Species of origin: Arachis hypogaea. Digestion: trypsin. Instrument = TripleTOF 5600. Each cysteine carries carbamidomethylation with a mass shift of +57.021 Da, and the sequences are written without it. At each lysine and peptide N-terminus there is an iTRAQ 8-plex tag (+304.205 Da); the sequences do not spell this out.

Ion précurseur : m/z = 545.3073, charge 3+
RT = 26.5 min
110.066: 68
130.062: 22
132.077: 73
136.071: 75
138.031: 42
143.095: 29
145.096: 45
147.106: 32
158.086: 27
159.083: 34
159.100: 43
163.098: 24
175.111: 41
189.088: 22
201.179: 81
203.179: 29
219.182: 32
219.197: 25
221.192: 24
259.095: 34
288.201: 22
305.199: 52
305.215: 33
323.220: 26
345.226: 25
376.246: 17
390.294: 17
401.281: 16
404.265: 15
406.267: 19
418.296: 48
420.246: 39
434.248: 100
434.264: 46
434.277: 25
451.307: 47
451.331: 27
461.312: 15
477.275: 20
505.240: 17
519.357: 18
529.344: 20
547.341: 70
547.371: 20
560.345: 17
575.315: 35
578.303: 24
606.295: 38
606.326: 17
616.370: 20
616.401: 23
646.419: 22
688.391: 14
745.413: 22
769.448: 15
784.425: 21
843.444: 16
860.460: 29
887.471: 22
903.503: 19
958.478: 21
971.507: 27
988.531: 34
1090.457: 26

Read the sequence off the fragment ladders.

The precursor appears at m/z 545.3073 with charge 3+; its neutral mass is 1632.900 Da.

y ladder as read from the C-terminus, with water plus a proton (19.018) as the base:
y2 288.201: +269.183 = a gap that fits L/I + R (order open)
y3 401.281: +113.080 = L/I
y4 529.344: +128.063 = Q
y5 616.370: +87.026 = S
y6 745.413: +129.043 = E
y7 860.460: +115.047 = D
Last y ion to whole peptide (MH+): 773.45 = residues left unassigned

b series (read from the N-terminus; start 1.007, a proton):
b1 434.248: +433.241 = E with the terminal +304.21
b2 547.341: +113.093 = L/I
b3 646.419: +99.078 = V

Across the two ladders, b 646.419 to the complement of y 860.460: 128.04 = Q

These singly charged ions give only part of the sequence: ELVQDESQL{269.183}. Mass does not tell L from I, so L stands for either.

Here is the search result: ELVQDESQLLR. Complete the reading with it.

LR weighs 269.185, for the gap of 269.183.
Total: 1632.899 Da calculated, 1632.900 Da from the precursor.

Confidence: 99%
Identified fragments: 288.201 y2; 401.281 y3; 529.344 y4; 616.370 y5; 745.413 y6; 860.460 y7; 434.248 b1; 547.341 b2; 646.419 b3; 406.267 a1